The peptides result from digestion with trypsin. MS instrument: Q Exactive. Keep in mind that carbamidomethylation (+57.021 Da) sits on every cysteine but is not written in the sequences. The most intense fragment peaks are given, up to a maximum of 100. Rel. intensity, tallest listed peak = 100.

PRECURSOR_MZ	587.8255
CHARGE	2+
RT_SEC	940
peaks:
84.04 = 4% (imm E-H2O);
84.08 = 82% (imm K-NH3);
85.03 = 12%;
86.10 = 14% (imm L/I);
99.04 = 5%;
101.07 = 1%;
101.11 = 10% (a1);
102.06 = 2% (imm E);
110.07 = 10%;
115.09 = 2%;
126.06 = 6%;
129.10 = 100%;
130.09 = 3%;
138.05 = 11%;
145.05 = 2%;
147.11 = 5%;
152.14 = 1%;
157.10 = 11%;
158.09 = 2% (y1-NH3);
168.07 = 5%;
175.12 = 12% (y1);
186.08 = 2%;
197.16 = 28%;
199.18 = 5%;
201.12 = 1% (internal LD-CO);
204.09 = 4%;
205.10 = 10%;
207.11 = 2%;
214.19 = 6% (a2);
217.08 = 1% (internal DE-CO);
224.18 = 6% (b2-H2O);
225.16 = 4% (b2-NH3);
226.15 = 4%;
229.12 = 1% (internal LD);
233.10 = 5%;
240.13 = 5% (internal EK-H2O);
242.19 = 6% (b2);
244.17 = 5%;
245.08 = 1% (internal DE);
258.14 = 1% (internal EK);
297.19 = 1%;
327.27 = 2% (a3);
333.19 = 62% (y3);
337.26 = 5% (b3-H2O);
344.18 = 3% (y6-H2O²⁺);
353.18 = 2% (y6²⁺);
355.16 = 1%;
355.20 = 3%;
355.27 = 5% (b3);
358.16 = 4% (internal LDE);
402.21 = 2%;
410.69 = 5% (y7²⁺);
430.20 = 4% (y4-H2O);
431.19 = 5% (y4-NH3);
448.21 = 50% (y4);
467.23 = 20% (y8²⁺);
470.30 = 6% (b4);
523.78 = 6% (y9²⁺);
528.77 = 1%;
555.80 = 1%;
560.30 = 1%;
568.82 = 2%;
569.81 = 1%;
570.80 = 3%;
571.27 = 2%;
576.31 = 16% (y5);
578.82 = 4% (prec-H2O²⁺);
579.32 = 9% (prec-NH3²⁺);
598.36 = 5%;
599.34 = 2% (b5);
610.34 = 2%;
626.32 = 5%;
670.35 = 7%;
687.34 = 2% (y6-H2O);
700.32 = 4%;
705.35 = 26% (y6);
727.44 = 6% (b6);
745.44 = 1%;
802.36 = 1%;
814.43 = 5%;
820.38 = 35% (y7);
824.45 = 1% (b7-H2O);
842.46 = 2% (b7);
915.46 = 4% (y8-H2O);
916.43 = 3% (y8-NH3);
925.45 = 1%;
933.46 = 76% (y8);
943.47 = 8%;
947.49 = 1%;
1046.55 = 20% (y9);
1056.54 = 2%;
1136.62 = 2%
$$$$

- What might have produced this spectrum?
  KILDEKN(+0.98)GTR (99%)

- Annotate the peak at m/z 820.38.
  The peak at m/z 820.38 comes from y7, that is, the last 7 residues (DEKNGTR), charge 1+.

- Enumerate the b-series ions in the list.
  b2, b3, b4, b5, b6 and b7.